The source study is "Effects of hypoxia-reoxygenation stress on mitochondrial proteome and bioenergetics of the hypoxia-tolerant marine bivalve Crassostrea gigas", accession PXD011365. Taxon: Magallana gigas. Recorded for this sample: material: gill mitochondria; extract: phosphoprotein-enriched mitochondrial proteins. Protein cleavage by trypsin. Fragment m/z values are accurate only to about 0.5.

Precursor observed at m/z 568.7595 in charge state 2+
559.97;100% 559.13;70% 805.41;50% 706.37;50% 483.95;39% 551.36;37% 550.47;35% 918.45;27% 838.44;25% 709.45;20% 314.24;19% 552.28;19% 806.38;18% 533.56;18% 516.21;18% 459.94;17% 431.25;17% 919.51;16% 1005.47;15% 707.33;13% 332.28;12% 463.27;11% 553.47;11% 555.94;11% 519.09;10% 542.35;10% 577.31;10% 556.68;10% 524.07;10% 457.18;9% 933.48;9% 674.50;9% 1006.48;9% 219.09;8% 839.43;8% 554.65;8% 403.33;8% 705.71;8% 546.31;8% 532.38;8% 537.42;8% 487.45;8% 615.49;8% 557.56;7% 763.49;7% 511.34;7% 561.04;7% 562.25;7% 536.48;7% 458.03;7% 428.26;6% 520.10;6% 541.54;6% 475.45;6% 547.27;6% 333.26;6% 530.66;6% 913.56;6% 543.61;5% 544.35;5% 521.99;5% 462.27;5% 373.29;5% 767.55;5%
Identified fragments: 219.09 b(2), 314.24 b(3)-H2O, 332.28 b(3), 431.25 b(4), 459.94 y(8)++, 532.38 a(5), 542.35 b(5)-H2O, 559.97 prec-H2O++, 577.31 y(5), 706.37 y(6), 707.33 y(6) 13C, 805.41 y(7), 806.38 y(7) 13C, 918.45 y(8), 919.51 y(8) 13C, 1005.47 y(9), 1006.48 y(9) 13C
First choice: MSIVEEDGEK
How sure: very strong
PTMs: none | Precursor error: -2.0 ppm | Explained intensity: 41% | Bond coverage: 5 of 9 | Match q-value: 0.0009 | Neutral mass: 1135.504 Da | Residues whose order the peaks leave open: E6-K10